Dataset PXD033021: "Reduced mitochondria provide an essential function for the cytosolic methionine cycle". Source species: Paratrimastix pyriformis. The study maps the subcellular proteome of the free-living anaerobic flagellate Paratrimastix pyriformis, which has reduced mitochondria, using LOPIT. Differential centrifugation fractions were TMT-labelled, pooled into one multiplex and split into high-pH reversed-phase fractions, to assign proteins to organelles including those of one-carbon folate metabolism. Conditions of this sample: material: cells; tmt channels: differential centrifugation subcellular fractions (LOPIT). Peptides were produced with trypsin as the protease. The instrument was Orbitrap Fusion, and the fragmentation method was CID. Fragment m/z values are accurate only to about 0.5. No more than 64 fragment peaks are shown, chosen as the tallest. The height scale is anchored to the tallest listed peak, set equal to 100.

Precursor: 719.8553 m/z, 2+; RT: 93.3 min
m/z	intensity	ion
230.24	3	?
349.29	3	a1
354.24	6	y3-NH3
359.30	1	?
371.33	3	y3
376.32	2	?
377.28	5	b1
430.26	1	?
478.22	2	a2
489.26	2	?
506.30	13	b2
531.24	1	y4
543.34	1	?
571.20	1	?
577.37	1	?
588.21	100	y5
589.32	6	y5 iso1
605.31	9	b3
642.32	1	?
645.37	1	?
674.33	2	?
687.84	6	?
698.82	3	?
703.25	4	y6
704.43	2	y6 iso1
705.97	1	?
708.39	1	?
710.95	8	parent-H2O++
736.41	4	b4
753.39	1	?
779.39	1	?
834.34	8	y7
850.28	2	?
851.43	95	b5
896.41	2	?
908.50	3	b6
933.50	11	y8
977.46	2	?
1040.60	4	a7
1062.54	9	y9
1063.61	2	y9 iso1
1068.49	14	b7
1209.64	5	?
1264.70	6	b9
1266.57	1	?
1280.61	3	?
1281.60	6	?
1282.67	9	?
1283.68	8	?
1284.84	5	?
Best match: [TMT6plex]-FEVMDGC[Carbamidomethyl]PVR
Certainty: 0.99
PTMs: a TMT 6/10/11-plex tag on the N-terminus and carbamidomethylation on C7
Molecular formula: C59[13C]4H100N15[15N]O18S2
Calculated monoisotopic mass: 1437.6947 Da
Explained intensity: 81%
Measured neutral mass: 1437.696 Da
Order taken from the database: P8-V9